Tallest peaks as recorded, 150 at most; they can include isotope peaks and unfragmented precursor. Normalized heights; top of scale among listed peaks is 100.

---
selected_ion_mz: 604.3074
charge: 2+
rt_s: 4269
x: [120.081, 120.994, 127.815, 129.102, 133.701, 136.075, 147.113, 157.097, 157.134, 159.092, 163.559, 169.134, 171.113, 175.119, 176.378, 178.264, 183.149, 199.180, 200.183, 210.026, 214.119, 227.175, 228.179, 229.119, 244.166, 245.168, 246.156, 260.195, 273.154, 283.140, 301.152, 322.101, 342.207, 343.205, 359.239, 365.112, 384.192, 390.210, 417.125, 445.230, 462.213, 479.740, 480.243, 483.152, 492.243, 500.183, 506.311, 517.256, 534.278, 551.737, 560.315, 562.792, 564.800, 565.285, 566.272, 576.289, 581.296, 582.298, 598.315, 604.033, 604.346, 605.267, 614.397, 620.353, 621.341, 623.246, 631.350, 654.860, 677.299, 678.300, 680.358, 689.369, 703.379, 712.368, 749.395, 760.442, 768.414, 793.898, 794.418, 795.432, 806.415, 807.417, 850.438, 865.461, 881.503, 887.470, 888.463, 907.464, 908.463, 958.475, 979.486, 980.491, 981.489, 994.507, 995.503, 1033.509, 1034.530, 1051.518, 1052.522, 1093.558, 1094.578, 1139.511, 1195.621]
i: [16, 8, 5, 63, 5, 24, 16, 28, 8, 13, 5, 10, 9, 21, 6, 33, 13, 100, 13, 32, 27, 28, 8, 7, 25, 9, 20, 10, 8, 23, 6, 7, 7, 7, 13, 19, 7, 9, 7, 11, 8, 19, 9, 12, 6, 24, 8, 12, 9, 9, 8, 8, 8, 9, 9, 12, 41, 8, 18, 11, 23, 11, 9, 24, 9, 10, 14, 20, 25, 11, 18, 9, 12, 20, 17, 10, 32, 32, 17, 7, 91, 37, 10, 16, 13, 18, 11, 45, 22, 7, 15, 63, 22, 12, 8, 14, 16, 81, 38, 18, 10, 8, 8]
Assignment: [Carbamyl]-LGSTGENFLAR (prob. 90%)
Calculated mass: 1206.5993 Da
Error: +0.8 ppm
Share of listed intensity explained: 33%
Bond coverage: 10 of 10
Protein match: Alpha-methylacyl-CoA racemase (Amacr, O09174)
Position in protein: 37-47
Observed mass: 1206.600 Da
Stretches of unproven order: none
Fragment assignments: 175.12 [y1], 246.16 [y2], 359.24 [y3], 506.31 [y4], 620.35 [y5], 749.40 [y6], 806.42 [y7], 907.46 [y8], 1051.52 [y10], 157.10 [b1], 214.12 [b2], 301.15 [b3], 445.23 [y8-H2O^2], 517.26 [y10-H2O^2], 283.14 [b3-H2O], 384.19 [b4-H2O], 129.10 [a1], 273.15 [a3], 120.08 [imm(F)], 807.42 [y7+i], 908.46 [y8+i], 1052.52 [y10+i]

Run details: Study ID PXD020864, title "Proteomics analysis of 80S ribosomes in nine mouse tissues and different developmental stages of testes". The biological material was derived from Mus musculus. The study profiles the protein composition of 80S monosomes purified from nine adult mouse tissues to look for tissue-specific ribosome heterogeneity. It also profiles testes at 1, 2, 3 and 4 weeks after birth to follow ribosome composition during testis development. Sample conditions: material: kidney; time: adult; extract: 80S ribosome (monosome) proteins. Digestion enzyme: trypsin. Run on Orbitrap Fusion Lumos, fragmented with HCD.